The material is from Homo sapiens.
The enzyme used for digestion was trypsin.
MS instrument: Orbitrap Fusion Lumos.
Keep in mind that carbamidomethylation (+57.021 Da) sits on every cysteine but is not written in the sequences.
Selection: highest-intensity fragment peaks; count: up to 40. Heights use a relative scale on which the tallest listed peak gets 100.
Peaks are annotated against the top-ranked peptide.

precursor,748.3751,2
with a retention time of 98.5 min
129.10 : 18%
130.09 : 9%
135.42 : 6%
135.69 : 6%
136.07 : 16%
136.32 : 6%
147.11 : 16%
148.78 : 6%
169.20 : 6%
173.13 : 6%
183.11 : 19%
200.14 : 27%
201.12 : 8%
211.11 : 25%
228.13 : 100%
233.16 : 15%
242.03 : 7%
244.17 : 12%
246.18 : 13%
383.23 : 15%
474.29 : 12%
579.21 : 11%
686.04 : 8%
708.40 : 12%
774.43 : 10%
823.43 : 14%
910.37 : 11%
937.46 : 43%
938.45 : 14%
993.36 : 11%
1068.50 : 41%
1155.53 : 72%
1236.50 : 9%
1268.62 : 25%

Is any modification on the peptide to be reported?
None.

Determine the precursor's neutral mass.
Result 1494.736 Da; calc: (m/z − 1.00728) × 2.

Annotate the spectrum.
{"y1 +K": 147.11, "y2 +V": 246.18, "y4 +DI": 474.29, "y6 +AY": 708.40, "y7 +D": 823.43, "y8 +N": 937.46, "y9 +M": 1068.50, "y10 +S": 1155.53, "y11 +L": 1268.62, "b2 +LN": 228.13, "y1-H2O": 129.10, "y1-NH3": 130.09, "b2-NH3": 211.11, "a2": 200.14, "int(LS-CO)": 173.13, "int(LS-H2O)": 183.11, "int(LS)": 201.12, "imm(Y)": 136.07}

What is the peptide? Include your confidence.
  LNLSMNDAYDIVK, high

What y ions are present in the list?
y1, y2, y4, y6, y7, y8, y9, y10 and y11.